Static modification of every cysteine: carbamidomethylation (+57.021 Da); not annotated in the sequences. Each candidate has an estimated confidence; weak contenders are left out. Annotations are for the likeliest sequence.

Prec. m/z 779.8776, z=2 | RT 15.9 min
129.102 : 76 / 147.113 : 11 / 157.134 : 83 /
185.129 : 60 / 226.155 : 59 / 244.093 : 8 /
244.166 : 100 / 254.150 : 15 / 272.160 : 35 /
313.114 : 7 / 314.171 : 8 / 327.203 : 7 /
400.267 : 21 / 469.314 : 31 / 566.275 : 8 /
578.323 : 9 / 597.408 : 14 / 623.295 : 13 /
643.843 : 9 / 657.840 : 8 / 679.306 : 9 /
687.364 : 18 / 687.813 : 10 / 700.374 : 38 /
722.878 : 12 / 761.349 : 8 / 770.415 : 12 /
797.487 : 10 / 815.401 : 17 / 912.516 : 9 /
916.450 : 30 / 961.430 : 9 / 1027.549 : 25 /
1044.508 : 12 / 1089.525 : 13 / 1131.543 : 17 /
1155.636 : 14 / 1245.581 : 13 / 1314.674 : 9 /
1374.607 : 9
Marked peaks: 129.102 (y1-H2O+), 147.113 (y1+), 157.134 (a2+), 185.129 (b2+), 226.155 (y2-H2O+), 244.093 (int(EN)), 244.166 (y2+), 314.171 (b3+), 400.267 (y3+), 566.275 (y10++), 623.295 (y11++), 679.306 (y12-NH3++), 687.813 (y12++), 700.374 (y6+), 815.401 (y7+), 916.450 (y8+), 1044.508 (y9+), 1131.543 (y10+), 1245.581 (y11+)
ID: AIENSQTDGQDRPK [very high, 99%]
Monoisotopic mass: 1557.7383 Da | Mass error: +1.5 ppm | Backbone bonds with an ion: 10 of 13 | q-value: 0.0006 | Order not shown by the fragments: A1-I2, G9-D11
Likely co-fragmented peptide: LASMKDDAEKPKPK [z=2] - 272.160 (b3+), 469.314 (y4+), 597.408 (y5+), 761.349 (b7+), 797.487 (y7+), 912.516 (y8+), 961.430 (b9+), 1027.549 (y9+), 1089.525 (b10+), 1155.636 (y10+), 1314.674 (b12+)

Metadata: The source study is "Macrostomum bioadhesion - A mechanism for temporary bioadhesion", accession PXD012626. The sample comes from Macrostomum lignano. Sample details: strain: DV1. Enzyme: trypsin. Spectra were recorded on Q Exactive using HCD fragmentation.